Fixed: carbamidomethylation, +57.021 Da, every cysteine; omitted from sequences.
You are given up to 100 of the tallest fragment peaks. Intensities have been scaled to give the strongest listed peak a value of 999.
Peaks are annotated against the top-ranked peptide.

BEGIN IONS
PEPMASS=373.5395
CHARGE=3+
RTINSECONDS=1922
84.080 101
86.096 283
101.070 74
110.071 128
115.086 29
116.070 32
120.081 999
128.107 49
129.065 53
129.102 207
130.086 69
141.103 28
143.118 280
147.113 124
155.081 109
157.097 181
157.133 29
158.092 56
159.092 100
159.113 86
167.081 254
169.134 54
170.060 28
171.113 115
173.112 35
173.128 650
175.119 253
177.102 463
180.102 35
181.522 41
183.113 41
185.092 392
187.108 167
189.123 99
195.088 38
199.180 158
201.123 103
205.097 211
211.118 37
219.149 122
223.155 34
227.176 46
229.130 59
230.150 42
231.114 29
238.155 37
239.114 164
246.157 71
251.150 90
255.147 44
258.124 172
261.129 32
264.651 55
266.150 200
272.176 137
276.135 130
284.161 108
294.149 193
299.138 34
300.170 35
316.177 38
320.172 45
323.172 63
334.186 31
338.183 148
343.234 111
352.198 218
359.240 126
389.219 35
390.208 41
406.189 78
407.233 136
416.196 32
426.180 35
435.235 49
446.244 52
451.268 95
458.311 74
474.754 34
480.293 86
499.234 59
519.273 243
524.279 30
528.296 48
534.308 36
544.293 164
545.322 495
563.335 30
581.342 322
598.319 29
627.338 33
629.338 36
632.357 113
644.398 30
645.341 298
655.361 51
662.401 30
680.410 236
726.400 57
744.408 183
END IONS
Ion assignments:
147.113	y1 +K
294.149	y2 +M[+15.9949]
407.233	y3 +L
544.293	y4 +H
645.341	y5 +T
323.172	y5²⁺
744.408	y6 +V
446.244	y7²⁺ +F
474.754	y8²⁺ +G
171.113	b2 +VA
129.102	y1-H2O
130.086	y1-NH3
230.150	y2-CH4SO
343.234	y3-CH4SO
390.208	y3-NH3
480.293	y4-CH4SO
581.342	y5-CH4SO
627.338	y5-H2O
680.410	y6-CH4SO
726.400	y6-H2O
143.118	a2
276.135	internal AGF
320.172	internal VTH-H2O
334.186	internal THL-H2O
338.183	internal VTH
352.198	internal THL
451.268	internal VTHL
499.234	internal THLM[+15.9949]
84.080	K-NH3 immonium
86.096	L/I immonium
110.071	H immonium
120.081	F immonium
Top candidate: VAGFVTHLM[+15.9949]K (99%)
Mods: oxidation on M9
Precursor mass error: +1.1 ppm
Matched intensity: 42%
Bonds covered: 8 of 9
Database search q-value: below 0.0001
From protein: Ribosomal protein RPS17 (RPS17, A0A125YWE8)
Residues the ladder does not order: V1-A2

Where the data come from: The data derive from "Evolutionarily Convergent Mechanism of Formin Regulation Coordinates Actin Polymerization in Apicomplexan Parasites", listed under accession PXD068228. Taxonomy: Toxoplasma gondii ME49. Protease used: trypsin. MS used: Orbitrap Eclipse.